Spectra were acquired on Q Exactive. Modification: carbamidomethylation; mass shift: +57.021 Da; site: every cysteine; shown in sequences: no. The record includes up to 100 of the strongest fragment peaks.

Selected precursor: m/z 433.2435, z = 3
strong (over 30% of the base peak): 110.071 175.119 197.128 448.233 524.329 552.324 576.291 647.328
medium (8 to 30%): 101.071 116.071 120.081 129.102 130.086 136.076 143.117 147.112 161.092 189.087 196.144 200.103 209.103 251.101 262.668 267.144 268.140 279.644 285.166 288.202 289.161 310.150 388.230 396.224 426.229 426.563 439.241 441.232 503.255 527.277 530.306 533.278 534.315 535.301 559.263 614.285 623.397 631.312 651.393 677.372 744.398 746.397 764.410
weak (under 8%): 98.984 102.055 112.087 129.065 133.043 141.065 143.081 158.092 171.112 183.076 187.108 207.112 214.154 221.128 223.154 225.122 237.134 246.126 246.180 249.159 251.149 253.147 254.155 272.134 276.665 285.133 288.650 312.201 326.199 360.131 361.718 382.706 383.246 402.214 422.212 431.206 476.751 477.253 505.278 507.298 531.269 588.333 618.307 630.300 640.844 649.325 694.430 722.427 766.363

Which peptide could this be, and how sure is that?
{"QRPGLVAQCLR": 0.99}

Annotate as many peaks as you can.
y1 175.119, y2 288.202, y3 448.233, y4 576.291, y4++ 288.650, y5 647.328, y6 746.397, b2 285.166, b4 439.241, b5 552.324, b5++ 276.665, b6 651.393, b6++ 326.199, b7 722.427, b7++ 361.718, y1-NH3 158.092, y3-NH3 431.206, y4-NH3 559.263, y5-NH3 630.300, b2-NH3 268.140, b4-NH3 422.212, b5-H2O 534.315, b5-NH3 535.301, a1 101.071, a5 524.329, a6 623.397, a7 694.430, internal AQC 360.131, immonium R-NH3 112.087, immonium C(cam) 133.043